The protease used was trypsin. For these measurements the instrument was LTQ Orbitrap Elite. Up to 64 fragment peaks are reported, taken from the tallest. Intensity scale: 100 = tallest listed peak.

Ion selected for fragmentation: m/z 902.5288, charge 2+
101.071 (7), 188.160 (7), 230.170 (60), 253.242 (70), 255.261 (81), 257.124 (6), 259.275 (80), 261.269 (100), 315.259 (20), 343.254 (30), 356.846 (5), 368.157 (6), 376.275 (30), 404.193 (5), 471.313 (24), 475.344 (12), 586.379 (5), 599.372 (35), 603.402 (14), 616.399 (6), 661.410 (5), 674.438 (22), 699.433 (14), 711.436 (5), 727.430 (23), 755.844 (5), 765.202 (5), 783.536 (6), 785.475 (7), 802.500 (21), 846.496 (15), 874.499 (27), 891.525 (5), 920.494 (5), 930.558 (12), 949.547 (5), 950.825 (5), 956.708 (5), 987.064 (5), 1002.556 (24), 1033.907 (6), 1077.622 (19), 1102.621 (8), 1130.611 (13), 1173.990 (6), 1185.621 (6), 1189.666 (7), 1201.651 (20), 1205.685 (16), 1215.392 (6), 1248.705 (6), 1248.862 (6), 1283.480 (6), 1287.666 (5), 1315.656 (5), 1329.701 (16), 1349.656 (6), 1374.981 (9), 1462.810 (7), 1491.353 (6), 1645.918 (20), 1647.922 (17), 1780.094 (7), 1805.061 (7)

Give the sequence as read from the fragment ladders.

The neutral mass is 1803.043 Da for the 2+ precursor at m/z 902.5288.

We read the y series from the C-terminus, starting from water plus a proton (19.018):
y1 376.275: +357.257 = K(+229.16)
y2 475.344: +99.069 = V
y3 603.402: +128.058 = Q
y4 674.438: +71.036 = A
y5 802.500: +128.062 = Q
y6 930.558: +128.058 = Q
y7 1077.622: +147.064 = F
y8 1205.685: +128.063 = Q
What remains between the final y ion and the whole peptide (MH+)? 598.37 = residues left unassigned

b series, N-terminal residue first, counted from a proton (1.007):
b1 343.254: +342.247 = L/I with the terminal +229.16
b2 471.313: +128.059 = Q
b3 599.372: +128.059 = Q
b4 727.430: +128.058 = Q
b5 874.499: +147.069 = F
b6 1002.556: +128.057 = Q
b7 1130.611: +128.055 = Q
b8 1201.651: +71.040 = A
b9 1329.701: +128.050 = Q
From: last b ion; to: whole peptide (MH+ - H2O); difference: 456.34 = a gap that fits K(+229.16) + V (order open)

Matched to [TMT6plex]-LQQQFQQAQVK[TMT6plex], 1803.041 Da calc. The mass differences alone cannot distinguish L from I.

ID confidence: 0.99
Peak annotations:
immonium Q 101.071
whole tag 230.170
a1+ 315.259
b1+ 343.254
y1+ 376.275
int QQF 404.193
b2+ 471.313
y2+ 475.344
y3-NH3+ 586.379
b3+ 599.372
y3+ 603.402
y4+ 674.438
a4+ 699.433
b4+ 727.430
y5-NH3+ 785.475
y5+ 802.500
b5+ 874.499
y6+ 930.558
b6+ 1002.556
y7+ 1077.622
a7+ 1102.621
b7+ 1130.611
b8+ 1201.651
y8+ 1205.685
b9+ 1329.701